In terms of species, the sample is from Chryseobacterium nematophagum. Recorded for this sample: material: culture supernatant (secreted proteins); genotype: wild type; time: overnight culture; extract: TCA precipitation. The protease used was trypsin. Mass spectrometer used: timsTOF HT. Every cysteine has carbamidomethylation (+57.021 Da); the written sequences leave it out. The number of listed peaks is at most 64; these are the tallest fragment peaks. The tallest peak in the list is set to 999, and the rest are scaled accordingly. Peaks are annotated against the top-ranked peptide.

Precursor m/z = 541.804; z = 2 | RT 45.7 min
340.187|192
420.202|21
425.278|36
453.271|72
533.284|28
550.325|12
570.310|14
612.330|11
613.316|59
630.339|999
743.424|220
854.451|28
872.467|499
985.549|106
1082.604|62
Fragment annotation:
630.339: y6
872.467: y8
743.424: y7
340.187: b3
985.549: y9
453.271: b4
1082.604: p
613.316: y6-NH3
425.278: a4
854.451: y8-H2O
533.284: y5
420.202: y4
550.325: b5
Best hit: PIEIPIGMGR (confidence 0.99)
PTMs: none
Formula: C48H83N13O13S
Calculated monoisotopic mass: 1081.5954 Da
Bond coverage: 6 of 9
Termini: one end was not made by the enzyme